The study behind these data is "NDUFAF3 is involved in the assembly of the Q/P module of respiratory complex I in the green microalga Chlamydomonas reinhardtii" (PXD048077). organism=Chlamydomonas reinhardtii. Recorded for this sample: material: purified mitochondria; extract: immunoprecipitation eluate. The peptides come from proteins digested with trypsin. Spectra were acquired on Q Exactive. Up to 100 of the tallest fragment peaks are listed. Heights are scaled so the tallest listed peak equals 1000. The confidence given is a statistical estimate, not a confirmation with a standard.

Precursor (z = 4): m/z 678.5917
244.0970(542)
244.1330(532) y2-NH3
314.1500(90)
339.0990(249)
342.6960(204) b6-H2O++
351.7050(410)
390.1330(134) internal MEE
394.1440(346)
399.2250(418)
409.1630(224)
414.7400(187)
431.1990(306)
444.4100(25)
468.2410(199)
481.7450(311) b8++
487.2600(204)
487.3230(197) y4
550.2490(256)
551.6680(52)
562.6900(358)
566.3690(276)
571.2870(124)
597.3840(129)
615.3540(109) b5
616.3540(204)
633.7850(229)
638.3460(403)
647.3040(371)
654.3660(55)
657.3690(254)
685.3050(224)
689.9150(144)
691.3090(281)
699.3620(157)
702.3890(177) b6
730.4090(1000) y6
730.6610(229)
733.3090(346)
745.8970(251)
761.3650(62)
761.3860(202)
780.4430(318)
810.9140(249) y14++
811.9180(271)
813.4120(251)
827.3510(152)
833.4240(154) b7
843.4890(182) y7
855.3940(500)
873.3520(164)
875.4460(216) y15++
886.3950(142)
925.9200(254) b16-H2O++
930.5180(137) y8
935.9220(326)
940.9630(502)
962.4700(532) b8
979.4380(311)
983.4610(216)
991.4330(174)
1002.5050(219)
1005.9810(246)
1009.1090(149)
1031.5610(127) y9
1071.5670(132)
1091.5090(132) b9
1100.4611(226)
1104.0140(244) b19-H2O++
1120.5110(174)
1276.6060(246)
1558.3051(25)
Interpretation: MKELLSMEEMNTKDTSLDQLLNK
Est. probability: 90%
Could also be: none
Modifications: none; Chemical formula: C113H195N29O41S3; Precursor error: +5.5 ppm; Bonds covered: 10 of 22; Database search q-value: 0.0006; Protein match: Uncharacterized protein (CHLRE_02g077200v5, A0A2K3E093); Location: 1-23; Taxon: Chlamydomonas reinhardtii; Neutral mass: 2710.338 Da